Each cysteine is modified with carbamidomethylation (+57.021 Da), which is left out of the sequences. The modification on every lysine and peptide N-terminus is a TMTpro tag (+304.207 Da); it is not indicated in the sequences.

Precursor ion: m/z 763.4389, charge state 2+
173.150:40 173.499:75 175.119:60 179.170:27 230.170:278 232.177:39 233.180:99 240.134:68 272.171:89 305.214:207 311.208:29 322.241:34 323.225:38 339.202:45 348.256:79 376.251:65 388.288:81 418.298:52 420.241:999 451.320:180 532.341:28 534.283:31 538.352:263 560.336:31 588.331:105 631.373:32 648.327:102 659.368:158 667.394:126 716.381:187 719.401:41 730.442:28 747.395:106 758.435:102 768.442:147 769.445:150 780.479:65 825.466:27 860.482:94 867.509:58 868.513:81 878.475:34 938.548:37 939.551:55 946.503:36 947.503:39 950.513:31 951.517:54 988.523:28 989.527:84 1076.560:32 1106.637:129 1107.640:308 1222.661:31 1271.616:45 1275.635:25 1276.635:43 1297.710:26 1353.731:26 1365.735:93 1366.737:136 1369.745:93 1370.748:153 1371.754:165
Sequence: DPAAVTESK - high, 99%
PTMs: only the fixed ones
Error: -0.8 ppm
Backbone bonds with an ion: 7 of 8
From protein: Histocompatibility 13 (Predicted), isoform CRA_d (Hm13, A6KHP9)
Residues the ladder does not order: P2-A3
Annotated peaks:
173.150 40 unknown
173.499 75 unknown
175.119 60 unknown
179.170 27 unknown
230.170 278 unknown
232.177 39 unknown
233.180 99 unknown
240.134 68 PAA internal
272.171 89 unknown
305.214 207 intact tag
311.208 29 unknown
322.241 34 unknown
323.225 38 unknown
339.202 45 PAAV internal
348.256 79 unknown
376.251 65 unknown
388.288 81 unknown
418.298 52 unknown
420.241 999 b1
451.320 180 y1
532.341 28 unknown
534.283 31 unknown
538.352 263 y2
560.336 31 a3
588.331 105 b3
631.373 32 a4
648.327 102 unknown
659.368 158 b4
667.394 126 y3
716.381 187 unknown
719.401 41 unknown
730.442 28 a5
747.395 106 unknown
758.435 102 b5
768.442 147 y4
769.445 150 unknown
780.479 65 unknown
825.466 27 unknown
860.482 94 unknown
867.509 58 y5
868.513 81 unknown
878.475 34 unknown
938.548 37 y6
939.551 55 unknown
946.503 36 unknown
947.503 39 unknown
950.513 31 unknown
951.517 54 unknown
988.523 28 b7
989.527 84 unknown
1076.560 32 unknown
1106.637 129 y8
1107.640 308 unknown
1222.661 31 unknown
1271.616 45 unknown
1275.635 25 unknown
1276.635 43 unknown
1297.710 26 unknown
1353.731 26 unknown
1365.735 93 unknown
1366.737 136 unknown
1369.745 93 unknown
1370.748 153 unknown
1371.754 165 unknown

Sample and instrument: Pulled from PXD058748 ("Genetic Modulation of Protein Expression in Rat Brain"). Sample organism: Rattus norvegicus. Proteins were cut into peptides with trypsin. Fragmentation was carried out by HCD, with Orbitrap Fusion as the instrument.